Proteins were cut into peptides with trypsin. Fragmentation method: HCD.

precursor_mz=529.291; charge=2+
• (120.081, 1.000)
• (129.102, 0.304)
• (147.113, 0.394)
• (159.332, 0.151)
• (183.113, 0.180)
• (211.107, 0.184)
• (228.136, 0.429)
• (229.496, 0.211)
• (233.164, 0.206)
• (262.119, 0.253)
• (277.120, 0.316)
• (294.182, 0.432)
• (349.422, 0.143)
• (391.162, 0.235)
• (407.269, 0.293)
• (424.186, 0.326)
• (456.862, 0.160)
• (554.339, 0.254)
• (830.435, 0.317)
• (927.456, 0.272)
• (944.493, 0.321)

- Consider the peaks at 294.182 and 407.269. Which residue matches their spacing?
  The spacing comes out at 113.087. That corresponds to leucine or isoleucine (L/I), residue mass 113.084.

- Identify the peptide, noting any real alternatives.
  INFEFLFK
ID confidence: very strong, 99%

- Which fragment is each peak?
  120.08 F immonium; 129.10 y1-H2O; 147.11 y1; 211.11 b2-NH3; 228.14 b2; 262.12 internal NF; 277.12 internal FE; 294.18 y2; 391.16 internal NFE; 407.27 y3; 424.19 internal FEF; 554.34 y4; 830.44 y6; 927.46 y7-NH3; 944.49 y7

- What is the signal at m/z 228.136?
  The ion b2 gives the peak at m/z 228.136; it corresponds to the first 2 residues (IN), charge 1+.